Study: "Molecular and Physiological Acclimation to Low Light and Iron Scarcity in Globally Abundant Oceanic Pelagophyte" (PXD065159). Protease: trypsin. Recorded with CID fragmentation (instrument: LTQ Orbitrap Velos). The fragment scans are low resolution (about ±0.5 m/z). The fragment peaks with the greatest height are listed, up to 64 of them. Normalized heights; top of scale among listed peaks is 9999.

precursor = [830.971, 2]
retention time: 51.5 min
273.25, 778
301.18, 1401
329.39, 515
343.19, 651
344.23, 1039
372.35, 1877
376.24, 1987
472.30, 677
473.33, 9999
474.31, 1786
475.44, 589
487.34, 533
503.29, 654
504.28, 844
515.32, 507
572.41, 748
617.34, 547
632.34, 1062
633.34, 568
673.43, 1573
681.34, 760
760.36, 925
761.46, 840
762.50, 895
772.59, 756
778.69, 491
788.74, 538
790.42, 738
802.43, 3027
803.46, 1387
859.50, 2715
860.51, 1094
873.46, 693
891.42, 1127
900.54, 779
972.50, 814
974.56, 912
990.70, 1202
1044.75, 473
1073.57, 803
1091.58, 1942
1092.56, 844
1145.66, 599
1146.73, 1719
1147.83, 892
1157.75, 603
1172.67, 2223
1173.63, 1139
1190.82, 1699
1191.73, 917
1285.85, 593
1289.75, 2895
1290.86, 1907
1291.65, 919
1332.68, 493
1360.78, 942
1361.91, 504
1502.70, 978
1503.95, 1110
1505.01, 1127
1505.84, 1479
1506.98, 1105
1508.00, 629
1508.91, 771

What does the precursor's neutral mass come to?
That works out to 1659.927 Da: (m/z − 1.00728) × 2.

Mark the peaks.
273.25 = a1, 301.18 = b1, 344.23 = a2, 372.35 = b2, 376.24 = y1, 487.34 = y2-NH3, 504.28 = y2, 617.34 = y3, 681.34 = y10^2, 802.43 = b6, 803.46 = b6 isotope, 859.50 = y5, 860.51 = y5 isotope, 974.56 = y6, 1157.75 = b9, 1285.85 = b10, 1289.75 = y9, 1290.86 = y9 isotope, 1360.78 = y10, 1361.91 = y10 isotope

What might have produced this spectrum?
(tmt)-AAPAFDNQLQK(tmt)
Probability correct: 0.99

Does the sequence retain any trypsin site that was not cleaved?
No, none.